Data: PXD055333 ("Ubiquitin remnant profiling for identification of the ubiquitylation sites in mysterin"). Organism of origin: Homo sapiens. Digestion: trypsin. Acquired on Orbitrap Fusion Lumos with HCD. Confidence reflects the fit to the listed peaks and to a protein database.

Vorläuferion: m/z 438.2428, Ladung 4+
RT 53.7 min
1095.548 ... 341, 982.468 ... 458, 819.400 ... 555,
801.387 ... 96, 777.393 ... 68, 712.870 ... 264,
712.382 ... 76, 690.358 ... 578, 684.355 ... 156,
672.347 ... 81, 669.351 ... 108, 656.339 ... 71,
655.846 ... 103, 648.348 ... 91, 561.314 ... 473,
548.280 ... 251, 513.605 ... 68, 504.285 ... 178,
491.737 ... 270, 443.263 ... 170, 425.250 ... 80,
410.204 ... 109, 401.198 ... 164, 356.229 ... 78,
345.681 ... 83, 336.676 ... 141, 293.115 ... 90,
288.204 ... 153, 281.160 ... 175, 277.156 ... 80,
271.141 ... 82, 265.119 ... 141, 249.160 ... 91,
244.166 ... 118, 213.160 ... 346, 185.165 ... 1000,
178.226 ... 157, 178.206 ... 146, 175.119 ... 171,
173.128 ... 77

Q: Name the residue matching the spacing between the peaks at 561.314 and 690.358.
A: That is a gap of 129.044, so it matches glutamate (E) (residue mass 129.043).

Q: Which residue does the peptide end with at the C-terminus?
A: That is arginine (R).

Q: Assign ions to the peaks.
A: y1 +R = 175.119, y4 +SNK = 504.285, y5 +G = 561.314, y5(2+) = 281.160, y6 +E = 690.358, y6(2+) = 345.681, y7 +E = 819.400, y7(2+) = 410.204, y8 +Y = 982.468, y8(2+) = 491.737, y9 +L = 1095.548, y9(2+) = 548.280, y10(2+) +K[+114.0429] = 669.351, y11(2+) +S = 712.870, b2 +LV = 213.160, y6-18 = 672.347, y6-18(2+) = 336.676, y7-18 = 801.387, y7-18(2+) = 401.198, a2 = 185.165, internal-LY-28 = 249.160, internal-YE-28 = 265.119, internal-LY = 277.156, internal-YE = 293.115, internal-K[+114.0429]L = 356.229, internal-LSK[+114.0429]-18 = 425.250, internal-LSK[+114.0429] = 443.263

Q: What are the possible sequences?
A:
#1 LVLSK[+114.0429]LYEEGSNKR (secure)